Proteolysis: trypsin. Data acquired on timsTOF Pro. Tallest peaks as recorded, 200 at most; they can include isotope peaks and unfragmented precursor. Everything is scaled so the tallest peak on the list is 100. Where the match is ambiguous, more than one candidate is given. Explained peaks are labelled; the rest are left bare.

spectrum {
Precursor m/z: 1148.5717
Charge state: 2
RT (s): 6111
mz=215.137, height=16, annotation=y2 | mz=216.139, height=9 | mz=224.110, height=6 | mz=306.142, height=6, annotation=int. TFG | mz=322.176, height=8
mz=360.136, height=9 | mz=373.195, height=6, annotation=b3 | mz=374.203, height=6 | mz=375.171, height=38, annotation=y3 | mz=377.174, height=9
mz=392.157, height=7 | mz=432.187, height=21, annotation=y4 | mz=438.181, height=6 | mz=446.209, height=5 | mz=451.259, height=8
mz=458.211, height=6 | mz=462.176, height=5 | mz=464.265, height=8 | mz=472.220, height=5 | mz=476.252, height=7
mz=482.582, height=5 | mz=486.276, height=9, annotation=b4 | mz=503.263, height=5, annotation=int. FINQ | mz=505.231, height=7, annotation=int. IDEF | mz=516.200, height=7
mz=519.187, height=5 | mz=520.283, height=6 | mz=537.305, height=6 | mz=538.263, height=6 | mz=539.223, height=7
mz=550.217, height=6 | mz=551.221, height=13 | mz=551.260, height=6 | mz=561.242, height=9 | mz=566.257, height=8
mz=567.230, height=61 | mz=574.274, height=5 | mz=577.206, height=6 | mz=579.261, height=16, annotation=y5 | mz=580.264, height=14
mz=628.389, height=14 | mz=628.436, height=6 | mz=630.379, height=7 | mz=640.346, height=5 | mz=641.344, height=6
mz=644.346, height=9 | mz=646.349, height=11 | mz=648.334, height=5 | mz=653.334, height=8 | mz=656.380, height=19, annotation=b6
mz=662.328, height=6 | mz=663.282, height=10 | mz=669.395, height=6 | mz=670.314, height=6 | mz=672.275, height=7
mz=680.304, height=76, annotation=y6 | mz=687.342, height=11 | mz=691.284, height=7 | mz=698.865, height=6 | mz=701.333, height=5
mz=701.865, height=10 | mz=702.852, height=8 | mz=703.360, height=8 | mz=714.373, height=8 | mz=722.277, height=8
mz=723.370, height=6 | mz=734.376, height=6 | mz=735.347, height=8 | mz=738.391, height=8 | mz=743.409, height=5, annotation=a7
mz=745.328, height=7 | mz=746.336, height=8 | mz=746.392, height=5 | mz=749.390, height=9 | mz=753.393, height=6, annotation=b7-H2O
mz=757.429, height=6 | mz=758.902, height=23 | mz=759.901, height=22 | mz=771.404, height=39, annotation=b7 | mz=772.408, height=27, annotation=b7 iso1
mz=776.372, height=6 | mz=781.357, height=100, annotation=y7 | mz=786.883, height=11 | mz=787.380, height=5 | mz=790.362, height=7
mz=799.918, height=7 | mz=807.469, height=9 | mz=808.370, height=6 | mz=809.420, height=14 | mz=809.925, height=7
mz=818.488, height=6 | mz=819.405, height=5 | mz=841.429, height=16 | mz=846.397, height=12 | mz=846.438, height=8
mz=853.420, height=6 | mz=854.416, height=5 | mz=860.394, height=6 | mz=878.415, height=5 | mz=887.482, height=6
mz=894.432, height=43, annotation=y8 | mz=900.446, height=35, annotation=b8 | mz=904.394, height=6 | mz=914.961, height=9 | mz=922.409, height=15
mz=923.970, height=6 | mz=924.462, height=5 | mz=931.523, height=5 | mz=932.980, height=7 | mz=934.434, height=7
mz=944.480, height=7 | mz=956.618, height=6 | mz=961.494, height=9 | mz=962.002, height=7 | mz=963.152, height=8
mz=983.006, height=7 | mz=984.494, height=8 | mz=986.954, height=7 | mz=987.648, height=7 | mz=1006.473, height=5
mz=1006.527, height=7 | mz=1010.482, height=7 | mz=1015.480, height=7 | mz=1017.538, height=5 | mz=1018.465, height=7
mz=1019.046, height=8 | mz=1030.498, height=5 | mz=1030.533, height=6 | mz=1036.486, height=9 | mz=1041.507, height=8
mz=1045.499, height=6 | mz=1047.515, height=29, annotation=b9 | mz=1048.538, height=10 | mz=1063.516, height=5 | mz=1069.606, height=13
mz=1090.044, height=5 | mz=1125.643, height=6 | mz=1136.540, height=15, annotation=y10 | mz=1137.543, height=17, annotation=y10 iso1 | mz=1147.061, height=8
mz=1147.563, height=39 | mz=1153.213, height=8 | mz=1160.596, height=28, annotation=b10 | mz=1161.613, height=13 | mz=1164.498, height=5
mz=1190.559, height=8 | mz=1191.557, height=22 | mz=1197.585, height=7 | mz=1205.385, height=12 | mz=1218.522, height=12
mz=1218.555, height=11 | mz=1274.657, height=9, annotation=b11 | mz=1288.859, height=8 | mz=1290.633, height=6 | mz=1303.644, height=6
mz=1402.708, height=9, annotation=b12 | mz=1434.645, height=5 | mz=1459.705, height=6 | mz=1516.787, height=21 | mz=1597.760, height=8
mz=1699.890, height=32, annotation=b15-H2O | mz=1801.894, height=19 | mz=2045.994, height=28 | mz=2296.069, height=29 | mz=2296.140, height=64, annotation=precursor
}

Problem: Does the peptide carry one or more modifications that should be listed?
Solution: Yes, the peptide carries carbamidomethylation on C3 and carbamidomethylation on C18.

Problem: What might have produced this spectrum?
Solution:
* IVC(cam)LGIDEFINQITTFGC(cam)PV: secure

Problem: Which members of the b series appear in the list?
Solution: b3, b4, b6, b7, b8, b9, b10, b11 and b12.